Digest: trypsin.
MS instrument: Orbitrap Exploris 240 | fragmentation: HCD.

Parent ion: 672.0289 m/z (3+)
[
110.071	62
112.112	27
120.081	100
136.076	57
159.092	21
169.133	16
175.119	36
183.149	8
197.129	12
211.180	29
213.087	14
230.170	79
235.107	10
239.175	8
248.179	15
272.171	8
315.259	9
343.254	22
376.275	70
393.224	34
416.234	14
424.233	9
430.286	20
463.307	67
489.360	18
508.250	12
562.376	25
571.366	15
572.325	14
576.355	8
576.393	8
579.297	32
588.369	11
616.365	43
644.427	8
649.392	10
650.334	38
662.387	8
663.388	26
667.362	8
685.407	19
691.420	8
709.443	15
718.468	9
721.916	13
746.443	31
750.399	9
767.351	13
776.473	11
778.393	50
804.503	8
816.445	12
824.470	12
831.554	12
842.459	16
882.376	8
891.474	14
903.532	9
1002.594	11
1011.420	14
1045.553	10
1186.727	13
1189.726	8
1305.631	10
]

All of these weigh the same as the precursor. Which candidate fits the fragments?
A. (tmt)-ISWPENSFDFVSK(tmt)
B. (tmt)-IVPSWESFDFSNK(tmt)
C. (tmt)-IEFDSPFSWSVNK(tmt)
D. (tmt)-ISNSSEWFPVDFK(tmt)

A. For the b and y ions, the match counts are 10 for A, 2 for B, 2 for C and 3 for D.

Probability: 99%
What each peak is: 376.275 -> y1, 463.307 -> y2, 562.376 -> y3, 709.443 -> y4, 824.470 -> y5, 343.254 -> b1, 430.286 -> b2, 616.365 -> b3, 842.459 -> b5, 1305.631 -> b9, 315.259 -> a1, 588.369 -> a3, 120.081 -> imm(F), 159.092 -> imm(W), 230.170 -> whole tag